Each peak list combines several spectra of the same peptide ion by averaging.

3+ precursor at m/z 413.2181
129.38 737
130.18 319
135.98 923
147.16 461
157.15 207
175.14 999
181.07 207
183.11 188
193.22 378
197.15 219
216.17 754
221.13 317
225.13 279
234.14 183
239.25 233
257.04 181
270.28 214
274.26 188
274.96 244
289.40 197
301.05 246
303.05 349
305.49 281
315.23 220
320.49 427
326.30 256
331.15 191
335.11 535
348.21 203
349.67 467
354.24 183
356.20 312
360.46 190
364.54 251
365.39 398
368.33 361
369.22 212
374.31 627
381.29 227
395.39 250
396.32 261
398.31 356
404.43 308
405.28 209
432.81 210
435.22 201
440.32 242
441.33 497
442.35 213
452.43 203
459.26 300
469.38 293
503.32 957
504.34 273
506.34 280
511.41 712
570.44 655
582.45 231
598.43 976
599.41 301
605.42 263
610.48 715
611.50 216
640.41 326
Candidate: RLQAEHEAQR
Estimated confidence: secure
Not ruled out: nothing close
Modified residues: none
Chemical formula: C50H84N20O17
Calculated monoisotopic mass: 1236.6323 Da
Share of listed intensity explained: 28%
Annotation:
| m/z | ion |
|---|---|
| 175.14 | y1 |
| 374.31 | y3 |
| 503.32 | y4 |
| 640.41 | y5 |
| 270.28 | b2 |
| 398.31 | b3 |
| 469.38 | b4 |
| 598.43 | b5 |
| 368.33 | b6++ |
| 432.81 | b7++ |
| 157.15 | y1-H2O |
| 381.29 | b3-NH3 |
| 504.34 | y4 M+1 |
| 599.41 | b5 M+1 |

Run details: In terms of species, the sample is from Zea mays. The method of fragmentation was HCD. The fragment scans are low resolution (about ±0.5 m/z).